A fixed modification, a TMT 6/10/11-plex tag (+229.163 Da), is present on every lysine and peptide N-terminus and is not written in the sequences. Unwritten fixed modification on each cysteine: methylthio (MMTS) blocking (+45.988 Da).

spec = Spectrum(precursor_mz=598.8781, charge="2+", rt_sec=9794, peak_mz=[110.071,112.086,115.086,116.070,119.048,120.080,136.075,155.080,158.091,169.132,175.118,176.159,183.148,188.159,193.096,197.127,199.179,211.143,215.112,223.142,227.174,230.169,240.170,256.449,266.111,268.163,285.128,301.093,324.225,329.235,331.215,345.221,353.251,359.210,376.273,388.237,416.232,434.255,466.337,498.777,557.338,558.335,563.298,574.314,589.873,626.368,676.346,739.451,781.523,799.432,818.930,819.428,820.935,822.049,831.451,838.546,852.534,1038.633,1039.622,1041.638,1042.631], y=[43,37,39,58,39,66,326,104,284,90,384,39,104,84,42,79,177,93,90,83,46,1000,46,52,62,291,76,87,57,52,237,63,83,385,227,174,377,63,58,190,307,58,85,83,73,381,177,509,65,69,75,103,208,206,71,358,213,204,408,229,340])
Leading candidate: EGPLLILGR
Assignment confidence: 99%
Precursor error: -6.3 ppm | Share of listed intensity explained: 49% | Backbone bonds with an ion: 6 of 8 | Source protein: Peptidylglycine alpha-amidating monooxygenase (Pam, P14925) | Neutral mass: 1195.742 Da | Residues the ladder does not order: P3-L4, L7-G8
Annotation: 175.118 [y1], 345.221 [y3], 781.523 [y7], 838.546 [y8], 359.210 [b1], 416.232 [b2], 626.368 [b4], 739.451 [b5], 852.534 [b6], 158.091 [y1-NH3], 215.112 [y2-NH3], 331.215 [a1], 388.237 [a2], 589.873 [precursor-H2O^2+], 268.163 [int GPL], 324.225 [int PLL], 112.086 [immonium R-NH3], 230.169 [cleaved tag]

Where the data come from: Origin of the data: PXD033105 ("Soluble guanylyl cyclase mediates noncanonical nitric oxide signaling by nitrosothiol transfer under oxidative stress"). Species in the dataset: Mus musculus and Rattus norvegicus. The protease used was trypsin. Data acquired on Q Exactive HF.